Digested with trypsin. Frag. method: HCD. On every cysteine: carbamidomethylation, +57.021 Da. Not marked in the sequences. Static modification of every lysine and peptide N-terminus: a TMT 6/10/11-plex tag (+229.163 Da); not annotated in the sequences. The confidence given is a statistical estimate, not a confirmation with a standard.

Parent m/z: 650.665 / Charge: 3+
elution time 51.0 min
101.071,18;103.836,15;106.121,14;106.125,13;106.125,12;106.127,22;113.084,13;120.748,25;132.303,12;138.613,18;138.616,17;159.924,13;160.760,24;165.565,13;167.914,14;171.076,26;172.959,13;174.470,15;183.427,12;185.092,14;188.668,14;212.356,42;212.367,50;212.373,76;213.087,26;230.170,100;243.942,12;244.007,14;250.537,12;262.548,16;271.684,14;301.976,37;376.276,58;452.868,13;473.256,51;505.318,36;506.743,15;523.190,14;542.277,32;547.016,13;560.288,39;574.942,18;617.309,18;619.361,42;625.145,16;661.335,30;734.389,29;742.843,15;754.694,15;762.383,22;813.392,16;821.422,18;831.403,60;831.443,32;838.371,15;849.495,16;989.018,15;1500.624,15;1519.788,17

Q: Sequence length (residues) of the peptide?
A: A total of 14 residues.

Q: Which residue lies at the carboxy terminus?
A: K = lysine.

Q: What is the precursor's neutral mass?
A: Result 1948.973 Da; calc: (m/z − 1.00728) × 3.

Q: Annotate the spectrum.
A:
  376.28 y1+
  505.32 y2+
  619.36 y3+
  734.39 y4+
  831.44 y5+
  473.26 b2+
  560.29 b3+
  661.34 b4+
  762.38 b5+
  542.28 b3-H2O+
  831.40 b6-H2O+
  101.07 immonium Q
  230.17 cleaved tag

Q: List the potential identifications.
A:
1. ENSTTSAAQPDNEK (secure)

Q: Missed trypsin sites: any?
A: Count: 0.

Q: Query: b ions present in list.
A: b2, b3, b4 and b5.

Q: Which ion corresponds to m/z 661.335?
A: The annotation at m/z 661.335 is b4+, which stands for the first 4 residues (ENST), charge 1+.

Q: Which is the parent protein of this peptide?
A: General transcription factor IIF subunit 2 (TfIIFbeta, P41900), residues 108 to 121.